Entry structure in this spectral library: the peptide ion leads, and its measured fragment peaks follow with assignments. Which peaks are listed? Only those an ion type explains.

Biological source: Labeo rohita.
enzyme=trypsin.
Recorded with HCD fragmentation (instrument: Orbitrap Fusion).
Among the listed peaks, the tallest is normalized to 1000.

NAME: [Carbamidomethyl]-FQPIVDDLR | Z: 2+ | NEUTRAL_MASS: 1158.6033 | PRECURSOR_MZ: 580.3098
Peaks
mass:101.070 | height:31 | assignment:Imm-Q
mass:120.080 | height:199 | assignment:Imm-F
mass:175.117 | height:75 | assignment:y1
mass:177.101 | height:725 | assignment:a1
mass:288.201 | height:239 | assignment:y2
mass:305.159 | height:28 | assignment:a2
mass:310.212 | height:26 | assignment:internal-PIV
mass:333.153 | height:135 | assignment:b2
mass:403.228 | height:65 | assignment:y3
mass:414.231 | height:44 | assignment:y7 2+
mass:469.253 | height:21 | assignment:y8-H2O 2+
mass:518.254 | height:28 | assignment:y4
mass:540.264 | height:29 | assignment:internal-PIVDD
mass:617.319 | height:72 | assignment:y5
mass:730.404 | height:41 | assignment:y6
mass:757.384 | height:46 | assignment:b6
mass:810.428 | height:19 | assignment:y7-NH3
mass:827.453 | height:1000 | assignment:y7
mass:938.478 | height:40 | assignment:y8-NH3
mass:955.513 | height:18 | assignment:y8
Probability correct: 85%

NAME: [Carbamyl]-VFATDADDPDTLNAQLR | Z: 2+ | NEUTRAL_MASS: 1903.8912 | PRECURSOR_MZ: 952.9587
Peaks
mass:115.086 | height:133 | assignment:a1
mass:120.080 | height:287 | assignment:Imm-F
mass:143.079 | height:157 | assignment:b1
mass:175.118 | height:266 | assignment:y1
mass:290.148 | height:639 | assignment:b2
mass:361.183 | height:377 | assignment:b3
mass:601.339 | height:198 | assignment:y5
mass:815.457 | height:230 | assignment:y7
mass:1027.544 | height:1000 | assignment:y9
mass:1142.572 | height:350 | assignment:y10
mass:1257.587 | height:304 | assignment:y11
mass:1328.611 | height:177 | assignment:y12
mass:1443.679 | height:229 | assignment:y13
Probability correct: 85%

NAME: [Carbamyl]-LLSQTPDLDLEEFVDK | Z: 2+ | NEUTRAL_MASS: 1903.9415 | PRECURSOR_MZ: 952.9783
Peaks
mass:101.069 | height:43 | assignment:Imm-Q
mass:120.079 | height:46 | assignment:Imm-F
mass:129.101 | height:174 | assignment:a1
mass:157.096 | height:319 | assignment:b1
mass:213.085 | height:81 | assignment:internal-PD
mass:216.096 | height:149 | assignment:internal-SQ
mass:230.110 | height:79 | assignment:internal-QT
mass:262.138 | height:114 | assignment:y2
mass:270.179 | height:361 | assignment:b2
mass:317.142 | height:215 | assignment:internal-SQT
mass:339.201 | height:110 | assignment:b3-H2O
mass:357.210 | height:150 | assignment:b3
mass:361.206 | height:67 | assignment:y3
mass:430.225 | height:79 | assignment:internal-LSQT
mass:508.280 | height:88 | assignment:y4
mass:586.312 | height:79 | assignment:b5
mass:637.320 | height:75 | assignment:y5
mass:660.312 | height:72 | assignment:y11 2+
mass:766.353 | height:99 | assignment:y6
mass:994.470 | height:141 | assignment:y8
mass:1107.547 | height:129 | assignment:y9
mass:1319.622 | height:1000 | assignment:y11
mass:1420.671 | height:231 | assignment:y12
Probability correct: 85%

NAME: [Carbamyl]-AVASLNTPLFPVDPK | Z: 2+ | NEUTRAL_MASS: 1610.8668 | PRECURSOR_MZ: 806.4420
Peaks
mass:115.049 | height:98 | assignment:b1
mass:120.079 | height:518 | assignment:Imm-F
mass:129.101 | height:195 | assignment:y1-H2O
mass:147.111 | height:171 | assignment:y1
mass:171.111 | height:110 | assignment:internal-VA
mass:214.117 | height:718 | assignment:b2
mass:228.131 | height:139 | assignment:internal-LN
mass:244.164 | height:752 | assignment:y2
mass:285.153 | height:440 | assignment:b3
mass:329.178 | height:199 | assignment:internal-LNT
mass:354.174 | height:724 | assignment:b4-H2O
mass:372.184 | height:190 | assignment:b4
mass:467.259 | height:267 | assignment:b5-H2O
mass:555.308 | height:1000 | assignment:y5
mass:669.350 | height:263 | assignment:internal-PLFPVD
mass:912.506 | height:490 | assignment:y8
mass:1013.558 | height:222 | assignment:y9
mass:1110.576 | height:180 | assignment:y10-NH3
mass:1127.602 | height:267 | assignment:y10
Probability correct: 85%